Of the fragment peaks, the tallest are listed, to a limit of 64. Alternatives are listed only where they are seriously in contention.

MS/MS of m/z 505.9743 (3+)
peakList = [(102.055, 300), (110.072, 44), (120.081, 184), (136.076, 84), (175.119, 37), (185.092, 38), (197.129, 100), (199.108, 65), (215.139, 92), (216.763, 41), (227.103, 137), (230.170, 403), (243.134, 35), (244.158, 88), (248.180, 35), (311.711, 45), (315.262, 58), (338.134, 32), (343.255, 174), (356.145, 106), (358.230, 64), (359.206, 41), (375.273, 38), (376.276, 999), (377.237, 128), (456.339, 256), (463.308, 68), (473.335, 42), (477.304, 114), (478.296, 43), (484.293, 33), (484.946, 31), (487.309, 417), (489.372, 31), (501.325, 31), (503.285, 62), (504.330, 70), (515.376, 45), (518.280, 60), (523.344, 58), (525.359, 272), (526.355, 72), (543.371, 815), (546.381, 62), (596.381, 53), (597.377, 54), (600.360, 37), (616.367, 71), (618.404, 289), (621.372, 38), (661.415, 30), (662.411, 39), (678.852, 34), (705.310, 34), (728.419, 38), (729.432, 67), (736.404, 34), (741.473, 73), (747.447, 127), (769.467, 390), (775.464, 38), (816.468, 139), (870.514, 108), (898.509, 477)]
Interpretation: [TMT6plex]-ILSPEEIEK[TMT6plex], near certain
PTMs: a TMT 6/10/11-plex tag on the N-terminus and a TMT 6/10/11-plex tag on K9; Calculated mass: 1514.8962 Da; Mass error: +3.2 ppm; Explained intensity: 72%; Residues whose order the peaks leave open: P4-E5, I7-E8
Ions assigned: y1 at 376.28, b3 at 543.37, b6 at 898.51, y2-H2O at 487.31, intact tag at 230.17, b5 at 769.47, immonium E at 102.06, y3 at 618.40, b3-H2O at 525.36, b2 at 456.34, b1 at 343.26, internal PE at 227.10, y4 at 747.45, a6 at 870.51, internal PEE at 356.15, internal EI-CO at 215.14, y2-H2O++ at 244.16, a5 at 741.47, y4-H2O at 729.43, internal PE-CO at 199.11, a1 at 315.26, a3 at 515.38, internal SP at 185.09, internal EI at 243.13, internal PEE-H2O at 338.13

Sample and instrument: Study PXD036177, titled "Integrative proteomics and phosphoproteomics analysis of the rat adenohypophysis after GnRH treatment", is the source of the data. The sample under study is from Rattus norvegicus. Sample conditions: material: adenohypophysis; multiplexed conditions: negative control and GnRH (gonadorelin) treated. Enzyme: trypsin. Precursors were fragmented using HCD; instrument: Q Exactive HF.